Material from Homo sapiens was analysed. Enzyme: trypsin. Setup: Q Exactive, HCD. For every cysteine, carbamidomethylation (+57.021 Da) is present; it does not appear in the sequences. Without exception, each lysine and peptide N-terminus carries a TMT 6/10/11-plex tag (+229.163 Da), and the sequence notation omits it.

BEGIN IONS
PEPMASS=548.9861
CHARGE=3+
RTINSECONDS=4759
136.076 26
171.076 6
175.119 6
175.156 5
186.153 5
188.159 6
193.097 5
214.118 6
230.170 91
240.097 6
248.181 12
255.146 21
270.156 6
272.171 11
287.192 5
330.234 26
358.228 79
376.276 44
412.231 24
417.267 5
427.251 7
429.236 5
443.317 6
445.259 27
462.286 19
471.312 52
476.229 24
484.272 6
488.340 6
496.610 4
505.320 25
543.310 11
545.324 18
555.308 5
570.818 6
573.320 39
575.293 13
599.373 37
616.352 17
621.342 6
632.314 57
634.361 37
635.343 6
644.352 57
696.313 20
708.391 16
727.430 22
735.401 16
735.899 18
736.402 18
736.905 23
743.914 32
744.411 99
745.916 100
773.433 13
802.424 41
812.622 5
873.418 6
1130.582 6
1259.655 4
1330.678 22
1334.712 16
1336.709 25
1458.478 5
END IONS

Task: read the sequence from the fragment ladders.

The neutral mass calculated from the precursor m/z 548.9861 and charge 3+ is 1643.936 Da.

In the y series, reading runs from the C-terminus and begins at water plus a proton (19.018):
y1 376.276: +357.258 = K(+229.16)
y2 505.320: +129.044 = E
y3 634.361: +129.041 = E
Delta mass, final y ion to intact peptide (MH+): 1010.58 = an unresolved gap

b series, read from the N-terminus, beginning at a proton (1.007):
b1 358.228: +357.221 = Q with the terminal +229.16
b2 471.312: +113.084 = L/I
b3 599.373: +128.061 = Q
b4 727.430: +128.057 = Q

Given the precursor mass, the b ion at 727.430 and the y ion at 634.361 break bonds that are 284.16 apart: a gap that fits Q + R (order open)

Result: QLQQ[gap 284.16]EEK, incomplete where a mass is shown. L stands for leucine or isoleucine, which have the same mass.

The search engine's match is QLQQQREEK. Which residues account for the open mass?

284.16 = QR (calculated 284.160)
Calculated mass 1643.936 Da; observed 1643.936 Da.

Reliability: high
Ions assigned:
m/z 376.276: y(1)
m/z 505.320: y(2)
m/z 634.361: y(3)
m/z 358.228: b(1)
m/z 471.312: b(2)
m/z 599.373: b(3)
m/z 727.430: b(4)
m/z 570.818: b(7)++
m/z 635.343: b(8)++
m/z 616.352: y(3)-H2O
m/z 773.433: y(4)-NH3
m/z 330.234: a(1)
m/z 443.317: a(2)
m/z 543.310: p-NH3+++
m/z 230.170: whole tag